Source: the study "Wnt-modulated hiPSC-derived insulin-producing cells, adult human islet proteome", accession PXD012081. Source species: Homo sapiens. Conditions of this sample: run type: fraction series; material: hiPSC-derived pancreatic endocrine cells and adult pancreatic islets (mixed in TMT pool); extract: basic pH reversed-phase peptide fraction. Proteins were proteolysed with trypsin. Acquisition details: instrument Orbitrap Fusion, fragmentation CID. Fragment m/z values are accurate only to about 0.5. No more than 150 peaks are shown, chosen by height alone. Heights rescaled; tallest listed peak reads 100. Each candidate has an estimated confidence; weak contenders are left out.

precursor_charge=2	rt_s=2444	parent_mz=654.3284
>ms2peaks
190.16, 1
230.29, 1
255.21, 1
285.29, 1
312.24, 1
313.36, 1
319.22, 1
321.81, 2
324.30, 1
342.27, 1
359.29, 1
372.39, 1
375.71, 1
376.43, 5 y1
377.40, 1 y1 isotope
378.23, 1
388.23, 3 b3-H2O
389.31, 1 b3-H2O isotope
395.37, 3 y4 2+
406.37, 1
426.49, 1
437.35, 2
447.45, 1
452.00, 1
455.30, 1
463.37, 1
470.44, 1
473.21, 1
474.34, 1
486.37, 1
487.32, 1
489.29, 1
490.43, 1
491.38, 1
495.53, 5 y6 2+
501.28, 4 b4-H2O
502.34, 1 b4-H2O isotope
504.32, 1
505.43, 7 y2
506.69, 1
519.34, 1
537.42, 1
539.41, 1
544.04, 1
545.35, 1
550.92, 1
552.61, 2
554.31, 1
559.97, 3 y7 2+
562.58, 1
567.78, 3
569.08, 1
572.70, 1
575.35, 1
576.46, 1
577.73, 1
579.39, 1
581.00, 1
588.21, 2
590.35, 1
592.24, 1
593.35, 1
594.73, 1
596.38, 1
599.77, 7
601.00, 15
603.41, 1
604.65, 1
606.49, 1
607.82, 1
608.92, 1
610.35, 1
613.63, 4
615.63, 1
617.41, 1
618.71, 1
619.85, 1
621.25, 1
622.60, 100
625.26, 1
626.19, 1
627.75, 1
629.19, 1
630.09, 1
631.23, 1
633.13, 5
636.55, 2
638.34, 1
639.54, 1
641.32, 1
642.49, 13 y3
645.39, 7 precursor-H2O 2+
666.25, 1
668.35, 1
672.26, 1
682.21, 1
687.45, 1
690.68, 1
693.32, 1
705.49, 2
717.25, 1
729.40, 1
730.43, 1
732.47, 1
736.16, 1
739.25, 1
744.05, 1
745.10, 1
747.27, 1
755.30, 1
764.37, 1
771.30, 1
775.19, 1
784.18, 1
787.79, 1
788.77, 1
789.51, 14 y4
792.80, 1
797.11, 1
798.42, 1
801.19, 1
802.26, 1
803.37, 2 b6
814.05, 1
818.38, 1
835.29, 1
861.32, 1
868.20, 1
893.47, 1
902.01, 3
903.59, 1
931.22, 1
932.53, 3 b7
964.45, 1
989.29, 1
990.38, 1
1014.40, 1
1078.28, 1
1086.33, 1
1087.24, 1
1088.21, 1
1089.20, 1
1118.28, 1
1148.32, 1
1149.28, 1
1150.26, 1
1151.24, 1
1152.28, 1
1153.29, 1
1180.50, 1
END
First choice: [Acetyl]-M[Oxidation]ESIFHEK[TMT6plex]
Match probability: 0.99
Mods: acetylation on the N-terminus, oxidation on M1 and a TMT 6/10/11-plex tag on K8; Elemental formula: C55[13C]4H91N12[15N]O18S; Monoisotopic mass: 1306.6430 Da; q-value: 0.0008; Taxon: Homo sapiens